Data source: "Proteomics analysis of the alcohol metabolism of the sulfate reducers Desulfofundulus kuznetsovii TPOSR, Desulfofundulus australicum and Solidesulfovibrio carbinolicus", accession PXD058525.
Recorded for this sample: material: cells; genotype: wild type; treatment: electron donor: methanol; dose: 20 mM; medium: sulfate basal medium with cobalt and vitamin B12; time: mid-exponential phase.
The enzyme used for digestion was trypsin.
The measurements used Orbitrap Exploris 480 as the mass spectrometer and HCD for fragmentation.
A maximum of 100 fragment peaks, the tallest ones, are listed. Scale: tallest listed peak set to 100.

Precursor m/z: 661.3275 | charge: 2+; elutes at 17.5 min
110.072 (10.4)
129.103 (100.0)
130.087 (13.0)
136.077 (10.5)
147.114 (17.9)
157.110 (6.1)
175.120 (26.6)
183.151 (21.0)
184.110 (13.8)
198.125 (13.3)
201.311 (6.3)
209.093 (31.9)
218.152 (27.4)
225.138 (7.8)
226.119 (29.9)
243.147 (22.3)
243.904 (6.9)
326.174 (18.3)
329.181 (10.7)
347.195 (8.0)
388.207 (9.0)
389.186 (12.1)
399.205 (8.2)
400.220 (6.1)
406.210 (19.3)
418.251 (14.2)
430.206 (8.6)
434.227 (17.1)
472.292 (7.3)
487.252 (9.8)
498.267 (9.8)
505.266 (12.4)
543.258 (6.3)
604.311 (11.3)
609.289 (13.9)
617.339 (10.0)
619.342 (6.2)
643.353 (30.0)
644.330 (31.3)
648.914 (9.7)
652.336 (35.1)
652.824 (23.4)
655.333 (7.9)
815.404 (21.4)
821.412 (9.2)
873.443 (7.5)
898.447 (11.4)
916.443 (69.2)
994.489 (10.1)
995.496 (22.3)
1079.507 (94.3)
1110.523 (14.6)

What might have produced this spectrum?
NKYTYFASEAK
Certainty: 0.99
Other possibilities: -

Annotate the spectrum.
[(129.103, "y_1-H2O"), (130.087, "y_1-NH3"), (136.077, "imm(Y)"), (147.114, "y_1"), (218.152, "y_2"), (225.138, "b_2-H2O"), (226.119, "b_2-NH3"), (243.147, "b_2"), (329.181, "y_3-H2O"), (347.195, "y_3"), (388.207, "b_3-H2O"), (389.186, "b_3-NH3"), (399.205, "y_7-H2O(2+)"), (406.210, "b_3"), (434.227, "y_4"), (487.252, "y_5-H2O"), (505.266, "y_5"), (604.311, "y_10(2+)"), (652.336, "y_6"), (652.824, "precursor-NH3(2+)"), (815.404, "y_7"), (898.447, "y_8-H2O"), (916.443, "y_8"), (1079.507, "y_9")]

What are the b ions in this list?
b2 and b3.